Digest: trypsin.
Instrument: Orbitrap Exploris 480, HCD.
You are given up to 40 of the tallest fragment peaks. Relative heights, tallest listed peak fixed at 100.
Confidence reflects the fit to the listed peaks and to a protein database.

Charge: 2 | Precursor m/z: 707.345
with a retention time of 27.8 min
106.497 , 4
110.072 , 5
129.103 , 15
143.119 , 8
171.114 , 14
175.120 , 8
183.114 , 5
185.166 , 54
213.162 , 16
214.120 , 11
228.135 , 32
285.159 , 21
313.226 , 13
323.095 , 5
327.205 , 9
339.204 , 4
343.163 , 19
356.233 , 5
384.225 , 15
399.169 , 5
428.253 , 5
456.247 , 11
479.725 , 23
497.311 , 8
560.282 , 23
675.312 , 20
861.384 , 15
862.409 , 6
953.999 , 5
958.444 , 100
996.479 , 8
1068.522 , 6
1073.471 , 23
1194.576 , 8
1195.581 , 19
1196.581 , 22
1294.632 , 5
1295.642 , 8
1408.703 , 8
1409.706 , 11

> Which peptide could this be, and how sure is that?
LGGLDPWDGGAAER
Assignment confidence: 0.99
Lower-ranked matches: -

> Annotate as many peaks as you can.
143.119  a2
171.114  b2
175.120  y1
228.135  b3
343.163  internal GGLD
399.169  internal DPW
428.253  a5
456.247  b5
479.725  y9^2
560.282  y6
675.312  y7
861.384  y8
958.444  y9
1073.471  y10

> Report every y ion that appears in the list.
y1, y6, y7, y8, y9 and y10.

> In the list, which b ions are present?
b2, b3 and b5.

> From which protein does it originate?
ABC transporter ATP-binding protein (C3Y92_19310, A0A4P6HSY4, Solidesulfovibrio carbinolicus), residues 78 to 91.